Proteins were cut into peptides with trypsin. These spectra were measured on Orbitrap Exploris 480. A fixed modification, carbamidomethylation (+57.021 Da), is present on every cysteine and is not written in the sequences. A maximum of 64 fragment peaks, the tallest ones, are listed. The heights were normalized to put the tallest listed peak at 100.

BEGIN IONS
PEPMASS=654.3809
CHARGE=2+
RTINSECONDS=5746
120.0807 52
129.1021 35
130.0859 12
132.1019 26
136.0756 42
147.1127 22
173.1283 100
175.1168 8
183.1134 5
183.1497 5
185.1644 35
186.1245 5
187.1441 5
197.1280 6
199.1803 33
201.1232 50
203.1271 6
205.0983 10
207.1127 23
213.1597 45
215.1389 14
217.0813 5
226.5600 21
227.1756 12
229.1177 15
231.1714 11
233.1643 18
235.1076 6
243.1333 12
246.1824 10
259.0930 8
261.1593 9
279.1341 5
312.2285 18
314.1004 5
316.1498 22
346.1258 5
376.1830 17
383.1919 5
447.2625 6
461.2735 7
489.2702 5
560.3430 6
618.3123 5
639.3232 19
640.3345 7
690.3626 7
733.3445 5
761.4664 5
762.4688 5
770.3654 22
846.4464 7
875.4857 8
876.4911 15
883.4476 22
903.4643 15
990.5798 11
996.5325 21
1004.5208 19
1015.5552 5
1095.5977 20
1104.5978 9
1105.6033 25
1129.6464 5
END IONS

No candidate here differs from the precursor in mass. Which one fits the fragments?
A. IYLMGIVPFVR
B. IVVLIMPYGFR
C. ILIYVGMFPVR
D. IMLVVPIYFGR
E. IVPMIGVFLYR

It is B, IVVLIMPYGFR. Count of matched b and y ions: 1 for A, 8 for B, 2 for C, 1 for D and 3 for E.

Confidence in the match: almost certain
Fragment matches:
m/z 120.08: immonium F
m/z 136.08: immonium Y
m/z 175.12: y1
m/z 185.16: a2
m/z 213.16: b2
m/z 312.23: b3
m/z 639.32: y5
m/z 770.37: y6
m/z 883.45: y7
m/z 996.53: y8
m/z 1095.60: y9